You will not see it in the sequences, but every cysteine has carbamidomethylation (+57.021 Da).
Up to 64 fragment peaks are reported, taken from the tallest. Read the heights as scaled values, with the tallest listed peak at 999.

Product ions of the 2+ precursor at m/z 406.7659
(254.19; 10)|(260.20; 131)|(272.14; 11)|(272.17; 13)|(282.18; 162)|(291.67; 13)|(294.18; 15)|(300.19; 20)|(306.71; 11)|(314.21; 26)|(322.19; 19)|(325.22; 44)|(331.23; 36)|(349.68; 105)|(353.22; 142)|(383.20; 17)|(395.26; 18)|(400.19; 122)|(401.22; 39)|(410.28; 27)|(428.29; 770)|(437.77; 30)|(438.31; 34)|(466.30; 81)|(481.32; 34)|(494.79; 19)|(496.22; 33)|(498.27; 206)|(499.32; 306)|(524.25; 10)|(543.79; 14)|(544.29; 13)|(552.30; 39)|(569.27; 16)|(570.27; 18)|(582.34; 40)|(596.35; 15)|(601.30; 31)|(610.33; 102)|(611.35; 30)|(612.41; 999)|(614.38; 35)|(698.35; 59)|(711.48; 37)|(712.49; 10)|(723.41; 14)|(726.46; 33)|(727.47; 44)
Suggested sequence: TVIAPALK, probability 99%
PTMs: none
Monoisotopic mass: 811.5167 Da
Cleavages seen: 6 of 7
Neutral mass: 811.517 Da
Ion assignments:
260.20 → y2
282.18 → int. IAP
306.71 → y6^2
314.21 → b3
331.23 → y3
353.22 → int. IAPA
410.28 → y4-H2O
428.29 → y4
499.32 → y5
612.41 → y6
711.48 → y7

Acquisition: Sample from Myxococcus xanthus. Cleavage enzyme: trypsin. Mass spectrometer Orbitrap Exploris 480, fragmentation HCD.